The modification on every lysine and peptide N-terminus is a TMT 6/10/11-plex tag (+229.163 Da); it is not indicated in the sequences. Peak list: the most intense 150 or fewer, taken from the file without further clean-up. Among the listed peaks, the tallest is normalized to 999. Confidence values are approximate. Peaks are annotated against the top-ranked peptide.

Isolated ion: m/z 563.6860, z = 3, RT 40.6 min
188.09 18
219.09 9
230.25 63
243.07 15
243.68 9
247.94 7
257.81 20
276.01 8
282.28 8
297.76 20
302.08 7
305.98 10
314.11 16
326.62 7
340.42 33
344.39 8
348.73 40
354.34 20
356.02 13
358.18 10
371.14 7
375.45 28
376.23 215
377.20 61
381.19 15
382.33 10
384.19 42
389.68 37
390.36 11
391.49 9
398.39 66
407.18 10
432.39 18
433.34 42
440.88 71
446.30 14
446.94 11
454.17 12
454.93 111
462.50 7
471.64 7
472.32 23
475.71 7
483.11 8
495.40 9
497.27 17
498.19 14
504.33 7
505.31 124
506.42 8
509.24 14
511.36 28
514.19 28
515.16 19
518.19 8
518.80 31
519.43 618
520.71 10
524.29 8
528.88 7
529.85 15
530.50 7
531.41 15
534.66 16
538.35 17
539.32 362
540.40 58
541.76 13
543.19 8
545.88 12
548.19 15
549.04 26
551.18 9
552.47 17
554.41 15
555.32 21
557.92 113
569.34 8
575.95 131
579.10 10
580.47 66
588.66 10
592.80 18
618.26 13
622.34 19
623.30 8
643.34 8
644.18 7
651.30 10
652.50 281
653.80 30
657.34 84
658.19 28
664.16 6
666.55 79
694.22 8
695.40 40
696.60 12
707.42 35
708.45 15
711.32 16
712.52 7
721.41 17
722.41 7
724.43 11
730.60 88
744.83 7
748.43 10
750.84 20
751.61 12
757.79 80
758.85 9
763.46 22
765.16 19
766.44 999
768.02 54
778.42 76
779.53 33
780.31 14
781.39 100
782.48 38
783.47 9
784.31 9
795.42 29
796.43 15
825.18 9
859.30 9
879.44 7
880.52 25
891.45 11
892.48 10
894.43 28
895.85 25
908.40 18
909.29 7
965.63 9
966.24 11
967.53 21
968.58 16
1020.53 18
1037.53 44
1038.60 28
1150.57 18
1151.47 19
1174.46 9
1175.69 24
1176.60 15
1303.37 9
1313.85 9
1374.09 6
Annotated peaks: y_1 at 376.23, y_2 at 539.32, y_3 at 652.50, y_4 at 781.39, y_5 at 894.43, y_8 at 1175.69, y_9++ at 666.55, b_2 at 514.19, b_2++ at 257.81, b_5 at 795.42, b_5++ at 398.39, b_6++ at 454.93, b_7 at 1037.53, b_7++ at 519.43, b_8++ at 575.95, y_4-H2O at 763.46, b_4-NH3 at 707.42, b_5-NH3 at 778.42, b_9++ or y_9-H2O++ at 657.34, p-H2O+++ at 557.92, y_1 M+1 at 377.20, y_2 M+1 at 540.40, b_4-NH3 M+1 at 708.45, b_5-NH3 M+1 at 779.53, y_4 M+1 at 782.48, b_5 M+1 at 796.43, b_7 M+1 at 1038.60, y_8 M+1 at 1176.60
Interpretation: QRPIALELYK (prob. 99%)
Mass error: -1.7 ppm | Share of listed intensity explained: 46% | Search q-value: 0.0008 | Precursor neutral mass: 1688.036 Da | Stretches of unproven order: P3-A5

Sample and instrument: Sample source (organism): Homo sapiens. Sample conditions: material: nuclear lysate; extract: streptavidin enrichment of biotin-tagged chromatin proteins. The proteins underwent trypsin digestion. For these measurements the instrument was LTQ Orbitrap and fragmentation was done by CID. The fragment scans are low resolution (about ±0.5 m/z).